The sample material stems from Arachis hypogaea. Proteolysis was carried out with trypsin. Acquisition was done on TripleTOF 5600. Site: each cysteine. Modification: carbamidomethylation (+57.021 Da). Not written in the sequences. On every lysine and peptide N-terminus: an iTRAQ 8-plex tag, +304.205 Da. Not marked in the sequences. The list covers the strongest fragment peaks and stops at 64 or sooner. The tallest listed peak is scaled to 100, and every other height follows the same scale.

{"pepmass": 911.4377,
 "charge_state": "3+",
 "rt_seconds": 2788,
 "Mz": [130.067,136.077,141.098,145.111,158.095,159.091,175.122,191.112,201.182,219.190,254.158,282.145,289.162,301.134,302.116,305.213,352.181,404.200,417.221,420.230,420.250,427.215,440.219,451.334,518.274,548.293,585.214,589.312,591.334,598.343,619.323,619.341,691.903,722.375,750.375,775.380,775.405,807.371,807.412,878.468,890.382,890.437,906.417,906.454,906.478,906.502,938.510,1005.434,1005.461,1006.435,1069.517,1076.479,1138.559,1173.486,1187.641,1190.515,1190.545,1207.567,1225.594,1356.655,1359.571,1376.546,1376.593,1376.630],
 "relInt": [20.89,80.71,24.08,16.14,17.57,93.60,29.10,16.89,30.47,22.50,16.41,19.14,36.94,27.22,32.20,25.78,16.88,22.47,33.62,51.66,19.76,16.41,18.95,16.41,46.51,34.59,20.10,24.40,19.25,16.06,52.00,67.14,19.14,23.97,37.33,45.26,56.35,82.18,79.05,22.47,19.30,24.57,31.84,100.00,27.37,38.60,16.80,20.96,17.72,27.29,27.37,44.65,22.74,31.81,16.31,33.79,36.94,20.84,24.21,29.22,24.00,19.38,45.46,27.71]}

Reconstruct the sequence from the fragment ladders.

Taking the precursor at m/z 911.4377 with its charge of 3+, we get a neutral mass of 2731.291 Da.

Reading the y ions from the C-terminus, with water plus a proton (19.018) as the start:
y1 175.122: +156.104 = R
y ion 289.162: +114.040 = a gap consistent with N, or G + G
y ion 417.221: +128.059 = Q
y ion 518.274: +101.053 = T
y ion 589.312: +71.038 = A
y ion 775.380: +186.068 = W
y ion 1005.434: +230.054 = a gap consistent with D + D
y ion 1076.479: +71.045 = A
y ion 1190.515: +114.036 = N
y ion 1376.593: +186.078 = W
Subtract the last y ion from the whole peptide (MH+): 1355.71 = a stretch of undetermined residues

Starting from a proton (1.007), the b series reads from the N-terminus:
b2 548.293: +547.286 = possibly D + Q, or E + N, after taking off the terminal +304.21
b3 619.341: +71.048 = A
b4 750.375: +131.034 = M
b5 807.412: +57.037 = G

Joining the ladders at b 807.412 and y 1376.593: 549.30 = a stretch of undetermined residues

That gives <gap 547.286>AMG<gap 549.30>WNA<gap 230.054>WATQ<gap 114.040>R; these steps do not settle the rest.

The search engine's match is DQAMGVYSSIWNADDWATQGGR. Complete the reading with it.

547.286: (itraq8)-DQ, 547.291 by calculation
549.30: VYSSI, 549.280 by calculation
230.054: DD, 230.054 by calculation
114.040: GG, 114.043 by calculation
The peptide's calculated mass is 2731.260 Da.

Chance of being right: 0.99
Annotated peaks:
136.08 → imm Y
158.10 → y_1-17
159.09 → imm W
175.12 → y_1
289.16 → y_3
302.12 → internal DW
305.21 → cleaved tag
417.22 → y_4
518.27 → y_5
548.29 → b_2
589.31 → y_6
591.33 → a_3
619.34 → b_3
750.38 → b_4
775.38 → y_7
807.41 → b_5
878.47 → a_6
906.45 → b_6
1005.43 → y_9
1069.52 → b_7
1076.48 → y_10
1138.56 → b_8-18
1173.49 → y_11-17
1190.52 → y_11
1225.59 → b_9-18
1356.66 → b_10
1359.57 → y_12-17
1376.59 → y_12